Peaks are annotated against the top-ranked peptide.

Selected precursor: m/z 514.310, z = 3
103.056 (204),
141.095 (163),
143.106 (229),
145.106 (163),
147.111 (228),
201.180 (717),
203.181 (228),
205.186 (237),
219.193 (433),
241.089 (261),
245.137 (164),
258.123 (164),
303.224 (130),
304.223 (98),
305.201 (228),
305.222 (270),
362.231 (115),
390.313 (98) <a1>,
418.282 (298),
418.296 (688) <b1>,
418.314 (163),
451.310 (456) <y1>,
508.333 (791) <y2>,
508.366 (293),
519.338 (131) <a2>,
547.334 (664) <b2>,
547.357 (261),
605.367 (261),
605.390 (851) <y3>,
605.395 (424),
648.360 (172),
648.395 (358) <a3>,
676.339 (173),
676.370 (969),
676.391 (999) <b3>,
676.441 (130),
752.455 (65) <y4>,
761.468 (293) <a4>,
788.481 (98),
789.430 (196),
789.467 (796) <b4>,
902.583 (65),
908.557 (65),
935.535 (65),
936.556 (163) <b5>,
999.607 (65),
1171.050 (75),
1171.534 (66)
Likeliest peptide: (+304.21)-LEELFPGK(+304.21)
Confidence: very strong
Mods: an iTRAQ 8-plex tag on the N-terminus and an iTRAQ 8-plex tag on K8
Elemental formula: C58[13C]14H117N15[15N]2O19
Share of listed intensity explained: 45%
Bond coverage: 7 of 7
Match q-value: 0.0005
Protein match: tRNA (guanine(10)-N(2))-dimethyltransferase (TEU_09025, A0A097QVF1)
Protein positions: 239-246
Species: Thermococcus eurythermalis
Neutral mass: 1539.908 Da
Order not fixed by the main ion series: none

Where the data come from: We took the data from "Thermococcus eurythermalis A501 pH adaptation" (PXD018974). In terms of species, the sample is from Thermococcus eurythermalis. The proteome of the piezophilic hyperthermophilic archaeon Thermococcus eurythermalis A501 was profiled to study cross-stress adaptation. This dataset covers pH adaptation: cells grown at low pH (pH 4) or high pH (pH 9), compared with optimal conditions (85°C, pH 7, 2.3% NaCl), with four replicate cultures per condition quantified by 8-plex iTRAQ. Conditions of this sample: strain: A501; material: cells; medium: Thermococcales rich medium; time: mid-exponential phase; mixed conditions: pH 4, pH 7 (control), pH 9; genome: CP008887-CP008888. The proteins had been digested by trypsin. The data come from TripleTOF 5600.